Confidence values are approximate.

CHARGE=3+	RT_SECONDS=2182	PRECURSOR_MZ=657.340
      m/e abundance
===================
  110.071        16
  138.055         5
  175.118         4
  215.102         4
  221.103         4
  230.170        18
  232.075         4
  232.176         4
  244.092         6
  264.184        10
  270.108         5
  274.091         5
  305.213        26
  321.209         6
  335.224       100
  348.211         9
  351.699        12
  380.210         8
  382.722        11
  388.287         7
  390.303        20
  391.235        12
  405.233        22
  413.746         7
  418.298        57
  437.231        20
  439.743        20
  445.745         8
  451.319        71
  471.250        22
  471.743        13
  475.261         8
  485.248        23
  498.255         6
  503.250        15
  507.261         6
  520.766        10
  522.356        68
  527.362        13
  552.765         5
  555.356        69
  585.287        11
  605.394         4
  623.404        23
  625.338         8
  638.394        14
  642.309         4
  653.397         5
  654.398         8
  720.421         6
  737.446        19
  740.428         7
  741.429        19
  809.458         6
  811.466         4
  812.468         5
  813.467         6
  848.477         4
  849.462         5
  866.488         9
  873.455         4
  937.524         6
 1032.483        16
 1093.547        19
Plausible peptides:
  [TMTpro]-IHM[Oxidation]GNC[Carbamidomethyl]AENTAK[TMTpro] | 0.99
PTMs: a TMTpro tag on the N-terminus, oxidation on M3, carbamidomethylation on C6 and a TMTpro tag on K12
Intensity explained: 51%
Cleavages seen: 11 of 11
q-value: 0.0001
Protein match: Acetyl-CoA acetyltransferase, mitochondrial (Acat1, Q8QZT1)
Protein positions: 188-199
Organism: Mus musculus
Precursor neutral mass: 1968.998 Da
Order not shown by the fragments: none
Marked peaks:
451.319 y1+
555.356 b2+
522.356 y2+
418.298 b1+
305.213 whole tag
623.404 y3+
437.231 b5++
390.303 a1+
737.446 y4+
110.071 imm(H)
638.394 b3-CH4SO+
527.362 a2+
351.699 b3++
866.488 y5+
380.210 b4++
809.458 b5-CH4SO+
244.092 internal EN
720.421 y4-NH3+
937.524 y6+
552.765 b7++
849.462 y5-NH3+
232.075 internal C[Carbamidomethyl]A
605.394 y3-H2O+
873.455 b5+
848.477 y5-H2O+

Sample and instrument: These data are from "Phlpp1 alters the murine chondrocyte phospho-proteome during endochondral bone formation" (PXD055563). Sample source (organism): Mus musculus. Recorded for this sample: material: chondrocytes; extract: total protein (unenriched); fraction: 04. The enzyme used for digestion was trypsin. MS instrument: Orbitrap Fusion Lumos.